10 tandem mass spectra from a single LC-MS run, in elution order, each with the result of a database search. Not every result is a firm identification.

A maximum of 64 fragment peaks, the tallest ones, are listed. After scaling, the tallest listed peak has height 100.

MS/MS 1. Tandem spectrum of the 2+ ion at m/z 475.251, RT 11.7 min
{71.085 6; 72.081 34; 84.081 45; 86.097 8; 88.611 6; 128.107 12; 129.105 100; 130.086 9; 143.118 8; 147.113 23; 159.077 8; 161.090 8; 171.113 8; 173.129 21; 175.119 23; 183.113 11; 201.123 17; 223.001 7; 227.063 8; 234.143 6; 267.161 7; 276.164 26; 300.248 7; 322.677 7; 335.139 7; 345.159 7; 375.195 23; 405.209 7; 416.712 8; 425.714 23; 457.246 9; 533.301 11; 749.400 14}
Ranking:
1) VTSEKETR, probability 95%
Molecular formula: C38H68N12O16
Calculated mass: 948.4876 Da
Share of listed intensity explained: 49%
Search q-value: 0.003
Fragment ions: 72.08: immonium V; 84.08: immonium K-NH3; 173.13: a2; 175.12: y1; 183.11: b2-H2O; 201.12: b2; 276.16: y2; 322.68: y5-H2O^2; 375.20: y6^2; 405.21: y3; 416.71: y7-H2O^2; 425.71: y7^2; 533.30: y4

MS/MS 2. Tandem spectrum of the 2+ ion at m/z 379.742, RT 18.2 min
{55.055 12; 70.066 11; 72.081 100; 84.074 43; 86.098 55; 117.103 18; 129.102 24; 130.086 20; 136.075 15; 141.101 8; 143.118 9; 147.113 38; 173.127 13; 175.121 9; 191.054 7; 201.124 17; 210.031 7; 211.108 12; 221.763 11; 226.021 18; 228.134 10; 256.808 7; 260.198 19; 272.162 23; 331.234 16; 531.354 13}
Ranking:
1) VQSIALK, probability 75%
Fragment ions: 72.08: immonium V; 86.10: immonium L/I; 129.10: y1-H2O; 130.09: y1-NH3; 147.11: y1; 173.13: internal SI-CO; 201.12: internal SI; 211.11: b2-NH3; 228.13: b2; 260.20: y2; 272.16: internal SIA; 331.23: y3; 531.35: y5

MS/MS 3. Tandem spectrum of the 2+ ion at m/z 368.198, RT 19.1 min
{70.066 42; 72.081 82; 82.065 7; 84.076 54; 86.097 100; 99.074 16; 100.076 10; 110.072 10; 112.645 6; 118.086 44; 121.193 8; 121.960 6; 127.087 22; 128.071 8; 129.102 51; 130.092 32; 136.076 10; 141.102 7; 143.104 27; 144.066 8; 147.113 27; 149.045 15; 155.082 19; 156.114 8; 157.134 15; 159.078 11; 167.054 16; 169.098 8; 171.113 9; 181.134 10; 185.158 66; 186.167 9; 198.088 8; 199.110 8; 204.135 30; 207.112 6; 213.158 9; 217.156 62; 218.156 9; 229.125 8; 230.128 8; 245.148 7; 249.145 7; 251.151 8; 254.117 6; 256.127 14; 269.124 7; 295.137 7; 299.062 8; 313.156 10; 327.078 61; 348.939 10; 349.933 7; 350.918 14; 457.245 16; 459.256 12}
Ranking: no peptide assigned

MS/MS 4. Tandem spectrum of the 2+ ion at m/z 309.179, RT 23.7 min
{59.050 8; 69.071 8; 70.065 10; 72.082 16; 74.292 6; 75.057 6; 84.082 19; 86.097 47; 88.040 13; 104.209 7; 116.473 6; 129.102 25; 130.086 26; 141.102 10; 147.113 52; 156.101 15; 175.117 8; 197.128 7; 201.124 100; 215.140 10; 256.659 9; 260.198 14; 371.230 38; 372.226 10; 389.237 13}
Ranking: no peptide assigned

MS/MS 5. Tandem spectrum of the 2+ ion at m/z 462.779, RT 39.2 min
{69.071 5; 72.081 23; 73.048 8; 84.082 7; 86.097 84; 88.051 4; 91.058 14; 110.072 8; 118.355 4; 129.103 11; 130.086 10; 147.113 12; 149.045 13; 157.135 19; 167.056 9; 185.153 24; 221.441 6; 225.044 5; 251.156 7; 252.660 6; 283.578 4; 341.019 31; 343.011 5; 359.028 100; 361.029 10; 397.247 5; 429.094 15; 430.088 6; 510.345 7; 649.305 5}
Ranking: not identified

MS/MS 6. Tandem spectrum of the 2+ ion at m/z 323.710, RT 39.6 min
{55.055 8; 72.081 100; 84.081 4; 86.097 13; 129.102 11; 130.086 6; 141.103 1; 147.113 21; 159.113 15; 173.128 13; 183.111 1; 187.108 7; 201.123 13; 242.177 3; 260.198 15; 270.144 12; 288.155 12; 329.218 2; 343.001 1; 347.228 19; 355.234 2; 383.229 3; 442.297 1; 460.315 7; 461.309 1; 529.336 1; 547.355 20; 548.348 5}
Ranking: no confident match

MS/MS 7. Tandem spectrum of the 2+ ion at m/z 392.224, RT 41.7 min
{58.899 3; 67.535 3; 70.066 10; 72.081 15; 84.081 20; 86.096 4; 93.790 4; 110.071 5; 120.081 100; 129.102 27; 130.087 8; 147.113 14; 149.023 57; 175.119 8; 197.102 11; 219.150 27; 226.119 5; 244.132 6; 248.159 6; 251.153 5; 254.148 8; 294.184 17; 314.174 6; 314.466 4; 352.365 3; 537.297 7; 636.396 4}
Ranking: unidentified

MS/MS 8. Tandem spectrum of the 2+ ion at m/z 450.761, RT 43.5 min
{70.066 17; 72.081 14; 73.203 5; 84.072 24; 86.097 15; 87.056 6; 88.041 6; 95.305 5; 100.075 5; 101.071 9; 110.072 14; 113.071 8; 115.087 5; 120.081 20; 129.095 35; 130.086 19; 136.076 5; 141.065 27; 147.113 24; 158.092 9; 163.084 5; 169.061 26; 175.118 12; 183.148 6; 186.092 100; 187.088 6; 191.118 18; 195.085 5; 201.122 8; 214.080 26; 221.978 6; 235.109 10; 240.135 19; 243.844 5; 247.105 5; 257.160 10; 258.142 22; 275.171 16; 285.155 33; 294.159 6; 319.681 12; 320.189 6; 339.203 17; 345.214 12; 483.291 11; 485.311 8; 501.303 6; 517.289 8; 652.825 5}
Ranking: no reliable match

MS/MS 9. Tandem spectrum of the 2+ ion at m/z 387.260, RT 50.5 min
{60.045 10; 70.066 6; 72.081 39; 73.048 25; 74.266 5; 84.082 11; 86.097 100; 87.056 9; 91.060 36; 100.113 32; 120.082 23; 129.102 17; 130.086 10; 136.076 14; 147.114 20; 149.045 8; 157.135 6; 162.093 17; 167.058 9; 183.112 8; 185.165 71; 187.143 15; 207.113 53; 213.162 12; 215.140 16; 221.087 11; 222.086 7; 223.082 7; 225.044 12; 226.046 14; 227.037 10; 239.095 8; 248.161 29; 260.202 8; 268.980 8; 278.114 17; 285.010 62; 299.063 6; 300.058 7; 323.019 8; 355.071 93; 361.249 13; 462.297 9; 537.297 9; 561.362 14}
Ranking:
1) LVVTLTK, probability 85%
Molecular formula: C36H68N8O10
Calculated mass: 772.5058 Da
Share of listed intensity explained: 37%
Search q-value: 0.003
Fragment ions: 72.08: immonium V; 84.08: immonium K-NH3; 86.10: immonium L/I; 129.10: y1-H2O; 130.09: y1-NH3; 147.11: y1; 185.17: a2; 213.16: b2; 248.16: y2; 361.25: y3; 462.30: y4; 561.36: y5

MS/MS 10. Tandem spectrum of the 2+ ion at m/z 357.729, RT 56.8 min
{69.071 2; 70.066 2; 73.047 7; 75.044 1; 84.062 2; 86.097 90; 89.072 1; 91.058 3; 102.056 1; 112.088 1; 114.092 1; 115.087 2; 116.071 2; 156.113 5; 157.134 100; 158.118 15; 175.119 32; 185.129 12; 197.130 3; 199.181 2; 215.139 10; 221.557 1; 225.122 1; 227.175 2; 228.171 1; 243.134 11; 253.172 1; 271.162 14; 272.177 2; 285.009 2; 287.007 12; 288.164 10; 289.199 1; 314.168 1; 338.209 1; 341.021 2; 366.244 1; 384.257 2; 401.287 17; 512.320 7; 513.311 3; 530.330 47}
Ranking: no confident match

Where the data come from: The study covers Streptococcus pneumoniae TIGR4 and Streptococcus pneumoniae D39. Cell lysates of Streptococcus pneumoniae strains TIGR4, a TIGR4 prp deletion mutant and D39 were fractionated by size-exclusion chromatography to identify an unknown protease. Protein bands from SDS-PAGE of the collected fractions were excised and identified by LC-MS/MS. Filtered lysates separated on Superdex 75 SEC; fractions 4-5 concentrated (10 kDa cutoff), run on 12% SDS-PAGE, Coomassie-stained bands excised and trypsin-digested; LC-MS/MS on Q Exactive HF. The sample: strain: TIGR4; genotype: wild type; material: cell lysate; extract: size-exclusion fractions 4-5, >10 kDa, SDS-PAGE band. The enzyme used for digestion was trypsin. Spectra were acquired on Q Exactive HF.